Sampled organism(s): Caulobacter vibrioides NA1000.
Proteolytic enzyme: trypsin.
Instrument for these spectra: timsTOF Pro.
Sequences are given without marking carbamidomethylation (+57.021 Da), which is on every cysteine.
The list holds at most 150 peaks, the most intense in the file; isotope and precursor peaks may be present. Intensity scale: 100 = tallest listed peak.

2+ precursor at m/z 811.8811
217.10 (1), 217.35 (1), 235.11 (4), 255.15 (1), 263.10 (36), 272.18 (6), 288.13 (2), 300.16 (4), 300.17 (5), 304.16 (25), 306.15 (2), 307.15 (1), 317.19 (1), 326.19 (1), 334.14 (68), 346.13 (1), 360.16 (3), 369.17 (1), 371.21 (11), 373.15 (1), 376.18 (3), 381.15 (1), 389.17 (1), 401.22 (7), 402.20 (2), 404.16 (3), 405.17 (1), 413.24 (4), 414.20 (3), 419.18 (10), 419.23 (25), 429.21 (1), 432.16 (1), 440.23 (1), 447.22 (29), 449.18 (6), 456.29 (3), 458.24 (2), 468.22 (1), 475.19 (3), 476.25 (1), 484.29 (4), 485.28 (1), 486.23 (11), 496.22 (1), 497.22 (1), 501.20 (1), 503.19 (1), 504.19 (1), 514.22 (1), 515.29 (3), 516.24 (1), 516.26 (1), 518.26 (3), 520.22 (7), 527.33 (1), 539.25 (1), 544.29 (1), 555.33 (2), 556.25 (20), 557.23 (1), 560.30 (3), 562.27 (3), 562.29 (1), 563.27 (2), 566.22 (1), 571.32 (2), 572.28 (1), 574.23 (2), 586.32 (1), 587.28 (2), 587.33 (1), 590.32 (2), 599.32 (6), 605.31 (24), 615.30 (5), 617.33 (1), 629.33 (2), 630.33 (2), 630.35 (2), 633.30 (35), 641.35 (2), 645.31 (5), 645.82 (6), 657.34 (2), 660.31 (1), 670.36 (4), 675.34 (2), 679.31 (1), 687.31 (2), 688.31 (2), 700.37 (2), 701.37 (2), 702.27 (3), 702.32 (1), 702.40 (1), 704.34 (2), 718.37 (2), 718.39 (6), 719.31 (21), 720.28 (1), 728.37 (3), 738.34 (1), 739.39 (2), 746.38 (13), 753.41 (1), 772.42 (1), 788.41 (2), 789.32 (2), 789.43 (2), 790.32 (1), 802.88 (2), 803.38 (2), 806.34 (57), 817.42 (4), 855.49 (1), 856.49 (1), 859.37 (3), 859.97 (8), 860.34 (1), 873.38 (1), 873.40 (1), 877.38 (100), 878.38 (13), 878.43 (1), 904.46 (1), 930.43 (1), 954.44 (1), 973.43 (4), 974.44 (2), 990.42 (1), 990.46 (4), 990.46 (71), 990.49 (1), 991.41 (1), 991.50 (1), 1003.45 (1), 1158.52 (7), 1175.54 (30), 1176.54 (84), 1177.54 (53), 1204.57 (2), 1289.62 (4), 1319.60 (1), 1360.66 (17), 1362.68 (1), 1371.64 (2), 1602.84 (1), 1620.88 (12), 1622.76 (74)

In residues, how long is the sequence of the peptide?
13 amino acid residues.

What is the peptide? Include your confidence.
FDALWLASYHDER [0.99]

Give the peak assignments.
[(304.16, "y2"), (419.18, "y3"), (556.25, "y4"), (719.31, "y5"), (806.34, "y6"), (877.38, "y7"), (990.46, "y8"), (1176.54, "y9"), (1289.62, "y10"), (645.31, "y10²⁺"), (1360.66, "y11"), (738.34, "y12²⁺"), (263.10, "b2"), (334.14, "b3"), (447.22, "b4"), (633.30, "b5"), (746.38, "b6"), (817.42, "b7"), (904.46, "b8"), (1204.57, "b10"), (1319.60, "b11"), (660.31, "b11²⁺"), (702.27, "y5-NH3"), (789.32, "y6-NH3"), (859.37, "y7-H2O"), (860.34, "y7-NH3"), (973.43, "y8-NH3"), (1158.52, "y9-H2O"), (429.21, "b4-H2O"), (615.30, "b5-H2O"), (728.37, "b6-H2O"), (235.11, "a2"), (306.15, "a3"), (419.23, "a4"), (605.31, "a5"), (718.39, "a6"), (789.43, "a7"), (802.88, "precursor-H2O²⁺"), (1622.76, "precursor"), (272.18, "internal LW-CO"), (300.16, "internal DAL"), (300.17, "internal LW"), (371.21, "internal ALW"), (458.24, "internal WLAS"), (484.29, "internal ALWL"), (486.23, "internal DALW"), (307.15, "a3 13C"), (645.82, "y10²⁺ 13C"), (790.32, "y6-NH3 13C"), (803.38, "precursor-H2O²⁺ 13C"), (878.38, "y7 13C"), (974.44, "y8-NH3 13C"), (1177.54, "y9 13C")]

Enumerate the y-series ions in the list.
y2, y3, y4, y5, y6, y7, y8, y9, y10, y11 and y12.

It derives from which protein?
Hypoxanthine-guanine phosphoribosyltransferase (CCNA_02297, A0A0H3CA25), residues 81 to 93.